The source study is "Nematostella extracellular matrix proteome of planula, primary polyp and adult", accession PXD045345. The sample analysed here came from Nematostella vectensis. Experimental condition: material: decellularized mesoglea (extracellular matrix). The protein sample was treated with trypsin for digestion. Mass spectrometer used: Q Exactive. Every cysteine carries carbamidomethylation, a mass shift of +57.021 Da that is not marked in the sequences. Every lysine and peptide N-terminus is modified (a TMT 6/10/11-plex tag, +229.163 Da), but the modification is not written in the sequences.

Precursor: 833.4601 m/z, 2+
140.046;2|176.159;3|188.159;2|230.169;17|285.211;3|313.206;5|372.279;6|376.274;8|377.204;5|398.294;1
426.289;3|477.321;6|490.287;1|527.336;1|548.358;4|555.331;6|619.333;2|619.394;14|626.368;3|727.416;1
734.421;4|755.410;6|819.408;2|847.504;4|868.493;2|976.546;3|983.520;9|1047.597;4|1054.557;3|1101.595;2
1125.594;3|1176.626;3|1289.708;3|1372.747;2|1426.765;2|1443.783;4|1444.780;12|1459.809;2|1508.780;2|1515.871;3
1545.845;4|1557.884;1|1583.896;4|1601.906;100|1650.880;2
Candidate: M(ox)IEAELDAATK - 99%
Modified residues: oxidation on M1
Protein: Laminin subunit beta-1 (NEMVEDRAFT_v1g187372, A7S9X8)
Position in protein: 1229-1239
Taxon: Nematostella vectensis
Precursor neutral mass: 1664.906 Da
Assignments: 230.169 = whole tag | 376.274 = y1 | 377.204 = b1 | 426.289 = b2-CH4SO | 477.321 = y2 | 490.287 = b2 | 548.358 = y3 | 555.331 = b3-CH4SO | 619.333 = b3 | 619.394 = y4 | 626.368 = b4-CH4SO | 734.421 = y5 | 755.410 = b5-CH4SO | 819.408 = b5 | 847.504 = y6 | 868.493 = b6-CH4SO | 976.546 = y7 | 983.520 = b7-CH4SO | 1054.557 = b8-CH4SO | 1125.594 = b9-CH4SO | 1176.626 = y9 | 1289.708 = y10